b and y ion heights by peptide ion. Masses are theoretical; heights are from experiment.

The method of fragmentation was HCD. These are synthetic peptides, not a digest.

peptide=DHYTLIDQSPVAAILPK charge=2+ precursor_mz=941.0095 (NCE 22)
147.113, 2 y1 | 244.166, 100 y2 | 253.093, 53 b2 | 357.250, 54 y3 | 416.156, 49 b3 | 470.334, 9 y4 | 517.204, 35 b4 | 541.371, 12 y5
612.408, 9 y6 | 630.288, 57 b5 | 635.309, 2 b11++ | 670.828, 4 b12++ | 706.346, 20 b13++ | 743.372, 73 b6 | 762.888, 10 b14++ | 808.529, 37 y8
814.967, 7 y15++ | 819.430, 10 b15++ | 858.399, 35 b7 | 867.957, 2 b16++ | 883.496, 15 y16++ | 895.561, 39 y9 | 986.458, 30 b8 | 1023.620, 33 y10
1073.490, 27 b9 | 1138.647, 77 y11 | 1251.731, 54 y12 | 1269.611, 6 b11 | 1340.648, 6 b12 | 1364.815, 18 y13 | 1411.685, 7 b13 | 1465.862, 29 y14
1524.769, 24 b14 | 1628.926, 16 y15 | 1637.853, 39 b15

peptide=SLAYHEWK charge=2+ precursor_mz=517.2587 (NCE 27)
147.113, 8 y1 | 201.123, 50 b2 | 272.160, 19 b3 | 300.150, 3 y4++ | 333.192, 19 y2 | 381.682, 5 y5++ | 417.201, 42 y6++ | 435.224, 1 b4
462.235, 7 y3 | 473.743, 16 y7++ | 572.283, 4 b5 | 599.294, 22 y4 | 701.325, 14 b6 | 762.357, 33 y5 | 833.394, 100 y6 | 887.405, 5 b7
946.478, 2 y7

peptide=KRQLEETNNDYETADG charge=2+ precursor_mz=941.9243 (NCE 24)
191.066, 7 y2 | 363.151, 7 y4 | 492.194, 9 y5 | 614.799, 15 b10++ | 655.257, 13 y6 | 655.389, 11 b5 | 696.331, 10 b11++ | 760.852, 64 b12++
784.431, 9 b6 | 811.376, 48 b13++ | 846.895, 64 b14++ | 885.479, 5 b7 | 904.408, 100 b15++ | 1099.417, 4 y10 | 1113.565, 5 b9 | 1228.592, 30 b10
1391.655, 11 b11 | 1520.698, 20 b12

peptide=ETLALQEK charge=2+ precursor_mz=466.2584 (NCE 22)
147.113, 5 y1 | 231.098, 13 b2 | 259.153, 1 y4++ | 276.155, 14 y2 | 294.671, 3 y5++ | 344.182, 3 b3 | 351.213, 29 y6++ | 401.737, 4 y7++
404.214, 61 y3 | 415.219, 3 b4 | 517.298, 99 y4 | 528.303, 1 b5 | 588.335, 100 y5 | 656.361, 1 b6 | 701.419, 44 y6 | 785.404, 1 b7
802.467, 3 y7

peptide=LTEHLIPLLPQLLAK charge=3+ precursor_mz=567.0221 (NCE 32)
147.113, 5 y1 | 215.139, 2 b2 | 218.150, 7 y2 | 331.234, 6 y3 | 335.218, 55 y6++ | 354.208, 2 b6++ | 391.760, 4 y7++ | 402.734, 26 b7++
444.318, 11 y4 | 459.276, 8 b8++ | 481.241, 8 b4 | 496.829, 4 y9++ | 515.818, 1 b9++ | 572.377, 6 y5 | 594.325, 33 b5 | 669.429, 100 y6
707.409, 52 b6 | 782.513, 11 y7 | 804.461, 11 b7 | 895.598, 2 y8 | 917.545, 42 b8 | 992.650, 5 y9 | 1030.630, 6 b9

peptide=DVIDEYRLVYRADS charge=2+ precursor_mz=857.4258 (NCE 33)
106.050, 1 y1 | 215.103, 28 b2 | 221.077, 3 y2 | 292.114, 2 y3 | 328.187, 5 b3 | 443.214, 5 b4 | 446.214, 1 b7++ | 448.215, 5 y4
490.270, 2 y8++ | 571.801, 35 y9++ | 611.278, 10 y5 | 636.323, 70 y10++ | 693.836, 5 y11++ | 710.347, 8 y6 | 711.872, 17 b11++ | 735.320, 1 b6
747.391, 12 b12++ | 750.378, 5 y12++ | 799.912, 60 y13++ | 804.904, 100 b13++ | 823.431, 14 y7 | 891.421, 5 b7 | 1004.505, 3 b8 | 1103.573, 8 b9
1266.636, 4 b10

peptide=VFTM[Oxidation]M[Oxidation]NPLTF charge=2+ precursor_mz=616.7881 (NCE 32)
166.086, 72 y1 | 247.144, 13 b2 | 267.134, 70 y2 | 348.192, 4 b3 | 477.271, 3 y4 | 495.227, 5 b4 | 642.263, 6 b5 | 756.305, 100 b6
853.358, 5 b7 | 966.442, 5 b8

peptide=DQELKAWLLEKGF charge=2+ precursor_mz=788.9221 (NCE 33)
166.086, 17 y1 | 223.108, 10 y2 | 244.093, 79 b2 | 351.203, 75 y3 | 373.135, 100 b3 | 436.219, 1 b7++ | 480.245, 23 y4 | 482.269, 2 y8++
486.219, 21 b4 | 492.761, 2 b8++ | 549.303, 4 b9++ | 593.329, 15 y5 | 602.858, 4 y10++ | 614.314, 6 b5 | 685.352, 25 b6 | 706.413, 17 y6
731.409, 4 y12++ | 871.431, 15 b7 | 892.493, 9 y7 | 963.530, 9 y8 | 984.515, 18 b8 | 1091.625, 10 y9 | 1097.599, 7 b9 | 1204.709, 4 y10
1226.642, 7 b10

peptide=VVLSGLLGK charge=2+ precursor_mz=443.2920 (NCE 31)
147.113, 7 y1 | 199.144, 37 b2 | 204.134, 13 y2 | 317.218, 15 y3 | 344.224, 2 y7++ | 430.302, 2 y4 | 487.324, 11 y5 | 574.356, 33 y6
687.440, 100 y7 | 786.508, 13 y8

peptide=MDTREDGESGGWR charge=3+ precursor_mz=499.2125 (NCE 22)
175.119, 2 y1 | 209.614, 1 y3++ | 238.124, 2 y4++ | 247.075, 12 b2 | 281.640, 23 y5++ | 317.137, 1 b5++ | 346.162, 1 y6++ | 348.122, 1 b3
361.198, 3 y2 | 374.650, 5 b6++ | 403.161, 3 b7++ | 418.220, 11 y3 | 467.682, 25 b8++ | 475.241, 30 y4 | 504.223, 1 b4 | 511.198, 11 b9++
539.709, 1 b10++ | 562.273, 49 y5 | 574.758, 3 y10++ | 625.281, 47 y11++ | 633.266, 1 b5 | 661.259, 1 b12++ | 682.795, 100 y12++ | 691.316, 3 y6
805.315, 8 b7 | 934.357, 17 b8

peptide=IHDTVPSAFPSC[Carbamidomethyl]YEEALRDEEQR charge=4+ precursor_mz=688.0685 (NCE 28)
175.119, 1 y1 | 251.150, 2 b2 | 303.178, 2 y2 | 332.177, 1 b6++ | 366.177, 1 b3 | 375.693, 1 b7++ | 411.211, 4 b8++ | 432.220, 1 y3
467.225, 3 b4 | 484.745, 2 b9++ | 508.760, 1 y8++ | 561.263, 2 y4 | 566.293, 20 b5 | 573.281, 1 y9++ | 594.597, 61 y14+++ | 637.802, 2 y10++
643.620, 12 y15+++ | 719.334, 5 y11++ | 728.660, 3 y18+++ | 750.378, 3 b7 | 799.349, 9 y12++ | 821.415, 26 b8 | 842.865, 17 y13++ | 891.392, 100 y14++
964.926, 7 y15++ | 968.484, 10 b9 | 1000.444, 2 y16++ | 1043.960, 2 y17++